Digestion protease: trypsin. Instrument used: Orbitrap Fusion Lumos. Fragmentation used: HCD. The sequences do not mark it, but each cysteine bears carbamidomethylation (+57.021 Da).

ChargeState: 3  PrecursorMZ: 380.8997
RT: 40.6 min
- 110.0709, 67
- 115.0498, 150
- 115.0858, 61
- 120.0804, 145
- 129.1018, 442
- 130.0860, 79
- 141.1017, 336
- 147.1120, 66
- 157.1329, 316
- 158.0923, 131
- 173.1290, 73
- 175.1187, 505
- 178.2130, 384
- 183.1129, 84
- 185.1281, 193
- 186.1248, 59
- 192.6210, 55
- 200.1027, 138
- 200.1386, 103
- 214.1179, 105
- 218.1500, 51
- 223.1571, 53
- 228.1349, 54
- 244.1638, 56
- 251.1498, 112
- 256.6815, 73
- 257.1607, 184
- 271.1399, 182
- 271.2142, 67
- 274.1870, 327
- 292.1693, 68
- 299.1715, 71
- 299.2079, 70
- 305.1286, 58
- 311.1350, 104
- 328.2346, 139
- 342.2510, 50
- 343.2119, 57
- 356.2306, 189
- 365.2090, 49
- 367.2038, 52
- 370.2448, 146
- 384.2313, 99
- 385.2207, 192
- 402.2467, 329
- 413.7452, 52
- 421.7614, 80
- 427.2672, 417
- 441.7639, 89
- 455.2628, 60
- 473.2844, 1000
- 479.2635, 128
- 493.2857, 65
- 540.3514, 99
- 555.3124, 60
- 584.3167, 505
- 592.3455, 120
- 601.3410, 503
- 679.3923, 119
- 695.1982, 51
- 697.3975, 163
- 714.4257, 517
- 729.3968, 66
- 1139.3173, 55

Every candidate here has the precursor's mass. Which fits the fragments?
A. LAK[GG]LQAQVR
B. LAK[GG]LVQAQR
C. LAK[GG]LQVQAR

LAK[GG]LQAQVR, candidate A. Matches among the b and y ions: 9 for A, 6 for B and 7 for C.

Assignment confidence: near certain
What each peak is:
y1	175.12
y2	274.19
y3	402.25
y4	473.28
y5	601.34
y6	714.43
b2	185.13
b3	427.27
b4	540.35
y1-NH3	158.09
y2-NH3	257.16
y3-NH3	385.22
y5-NH3	584.32
y6-NH3	697.40
a2	157.13
int(QA)	200.10
int(QV-CO)	200.14
int(QV)	228.13
int(AQV)	299.17
int(K[GG]L-CO)	328.23
int(K[GG]L)	356.23